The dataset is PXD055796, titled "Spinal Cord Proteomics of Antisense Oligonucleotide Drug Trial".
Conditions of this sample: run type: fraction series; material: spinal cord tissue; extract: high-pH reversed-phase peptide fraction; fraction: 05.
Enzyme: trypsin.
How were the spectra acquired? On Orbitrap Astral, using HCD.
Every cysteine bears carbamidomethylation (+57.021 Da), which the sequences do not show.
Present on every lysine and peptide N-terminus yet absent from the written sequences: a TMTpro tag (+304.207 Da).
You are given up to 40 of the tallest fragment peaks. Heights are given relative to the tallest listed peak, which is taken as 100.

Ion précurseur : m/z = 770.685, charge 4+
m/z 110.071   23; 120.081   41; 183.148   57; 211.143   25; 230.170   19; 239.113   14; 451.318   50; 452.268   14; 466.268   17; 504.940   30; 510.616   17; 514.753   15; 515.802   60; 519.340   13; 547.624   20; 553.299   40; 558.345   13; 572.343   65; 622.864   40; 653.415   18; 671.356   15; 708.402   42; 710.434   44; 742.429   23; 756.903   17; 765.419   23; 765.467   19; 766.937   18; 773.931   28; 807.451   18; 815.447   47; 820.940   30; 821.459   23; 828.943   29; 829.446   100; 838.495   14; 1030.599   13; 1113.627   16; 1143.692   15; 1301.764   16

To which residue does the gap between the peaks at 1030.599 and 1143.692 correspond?
The match is leucine or isoleucine (L/I): gap 113.093, residue mass 113.084.

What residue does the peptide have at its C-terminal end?
That is lysine (K).

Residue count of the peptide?
Length: 22 residues.

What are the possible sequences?
RNENLVITGNNQPIVFQQGTTK
Probability correct: 99%
Also possible: none found

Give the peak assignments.
y1: 451.318
y3: 653.415
y4: 710.434
y5: 838.495
y7: 1113.627
b5^2+: 466.268
b6: 1030.599
b6^2+: 515.802
b7: 1143.692
b7^2+: 572.343
b8^2+: 622.864
b9: 1301.764
b10^2+: 708.402
b11^2+: 765.419
b12^2+: 829.446
y5-17: 821.459
y11-18^2+: 766.937
b11-17^2+: 756.903
b12-17^2+: 820.940
internal-PI-28: 183.148
internal-PI: 211.143
imm F: 120.081

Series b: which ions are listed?
b5, b6, b7, b8, b9, b10, b11 and b12.

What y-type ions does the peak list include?
y1, y3, y4, y5 and y7.

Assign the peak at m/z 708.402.
m/z 708.402, ion b10^2+, the first 10 residues (RNENLVITGN), charge 2+.

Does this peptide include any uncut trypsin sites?
The number of missed sites is 1: after R1.